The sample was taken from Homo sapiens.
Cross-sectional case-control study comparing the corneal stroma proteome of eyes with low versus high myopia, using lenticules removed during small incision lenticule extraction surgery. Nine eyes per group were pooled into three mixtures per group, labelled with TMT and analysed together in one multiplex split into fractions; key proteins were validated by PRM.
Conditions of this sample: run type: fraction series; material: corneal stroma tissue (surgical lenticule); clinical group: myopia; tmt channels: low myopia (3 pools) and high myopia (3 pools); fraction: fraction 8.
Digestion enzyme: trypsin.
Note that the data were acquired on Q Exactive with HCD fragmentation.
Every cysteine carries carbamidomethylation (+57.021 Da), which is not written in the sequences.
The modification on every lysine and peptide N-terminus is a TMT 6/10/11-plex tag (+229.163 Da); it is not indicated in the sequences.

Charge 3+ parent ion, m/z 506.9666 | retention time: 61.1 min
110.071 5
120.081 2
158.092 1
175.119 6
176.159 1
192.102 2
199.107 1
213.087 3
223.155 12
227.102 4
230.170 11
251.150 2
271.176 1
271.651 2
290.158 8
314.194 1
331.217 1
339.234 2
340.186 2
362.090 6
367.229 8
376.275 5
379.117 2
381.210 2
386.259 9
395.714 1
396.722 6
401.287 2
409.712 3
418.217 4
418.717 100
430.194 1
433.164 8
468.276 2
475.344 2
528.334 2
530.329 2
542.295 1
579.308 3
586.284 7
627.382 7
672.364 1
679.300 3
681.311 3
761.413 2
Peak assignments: 175.119: y1 +R; 401.287: y3 +LL; 530.329: y4 +E; 627.382: y5 +P; 314.194: y5^2+; 367.229: b1 +H; 579.308: b3 +PD; 290.158: b3^2+; 158.092: y1-NH3; 271.176: y2-NH3; 761.413: b5-H2O; 381.210: b5-H2O^2+; 339.234: a1; 110.071: Imm-H; 230.170: whole tag
Likeliest peptide: HPDLSIPELLR
P(correct): 99%
Modified residues: only the fixed ones
Elemental formula: C66[13C]4H116N17[15N]O19
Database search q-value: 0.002